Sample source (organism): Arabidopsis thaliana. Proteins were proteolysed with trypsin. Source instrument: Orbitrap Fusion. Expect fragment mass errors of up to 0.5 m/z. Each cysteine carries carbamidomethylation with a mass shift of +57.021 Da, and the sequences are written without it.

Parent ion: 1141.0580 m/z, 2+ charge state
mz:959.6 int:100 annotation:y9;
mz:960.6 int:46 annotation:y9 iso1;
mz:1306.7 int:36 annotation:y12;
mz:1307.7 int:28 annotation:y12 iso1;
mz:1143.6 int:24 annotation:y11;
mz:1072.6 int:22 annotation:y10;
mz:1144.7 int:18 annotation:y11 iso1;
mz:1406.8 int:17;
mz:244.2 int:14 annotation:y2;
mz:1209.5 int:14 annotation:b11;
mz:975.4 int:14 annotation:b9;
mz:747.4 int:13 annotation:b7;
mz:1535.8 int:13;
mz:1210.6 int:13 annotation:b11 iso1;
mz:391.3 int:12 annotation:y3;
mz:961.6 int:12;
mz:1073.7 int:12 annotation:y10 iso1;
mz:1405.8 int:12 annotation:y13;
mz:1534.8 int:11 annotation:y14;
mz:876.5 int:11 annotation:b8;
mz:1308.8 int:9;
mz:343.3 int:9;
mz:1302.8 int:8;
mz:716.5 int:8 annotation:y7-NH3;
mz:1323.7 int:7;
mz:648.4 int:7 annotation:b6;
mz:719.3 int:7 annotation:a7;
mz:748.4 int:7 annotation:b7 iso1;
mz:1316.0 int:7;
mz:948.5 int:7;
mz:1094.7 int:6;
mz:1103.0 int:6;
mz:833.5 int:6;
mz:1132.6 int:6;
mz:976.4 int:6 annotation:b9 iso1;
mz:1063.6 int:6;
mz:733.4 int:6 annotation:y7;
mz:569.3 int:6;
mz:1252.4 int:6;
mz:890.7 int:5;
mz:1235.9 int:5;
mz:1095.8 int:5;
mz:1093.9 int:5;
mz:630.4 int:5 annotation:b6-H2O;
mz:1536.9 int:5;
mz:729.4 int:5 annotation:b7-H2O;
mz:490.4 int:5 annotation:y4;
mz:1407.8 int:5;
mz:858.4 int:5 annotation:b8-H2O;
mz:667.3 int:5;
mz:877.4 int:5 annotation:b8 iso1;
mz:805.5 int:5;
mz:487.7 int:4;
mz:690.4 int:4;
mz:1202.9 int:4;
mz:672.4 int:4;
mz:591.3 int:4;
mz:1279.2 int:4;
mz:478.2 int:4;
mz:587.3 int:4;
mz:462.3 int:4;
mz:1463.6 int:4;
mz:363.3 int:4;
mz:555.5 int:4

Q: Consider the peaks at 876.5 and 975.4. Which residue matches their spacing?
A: The spacing comes out at 98.9. That corresponds to valine (V), residue mass 99.1.

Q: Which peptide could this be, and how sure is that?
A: GLDCSDVEVYAIPEGSVVFPK (firm)

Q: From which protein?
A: Nicotinate phosphoribosyltransferase 2 (NAPRT2, Q84WV8), residues 107 to 127; it is shared, with other genes numbering 2.

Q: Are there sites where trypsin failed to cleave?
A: None were missed.

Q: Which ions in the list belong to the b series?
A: b6, b7, b8, b9 and b11.

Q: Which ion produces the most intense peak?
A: m/z 959.6 is labelled y9, which refers to the last 9 residues (PEGSVVFPK), charge 1+.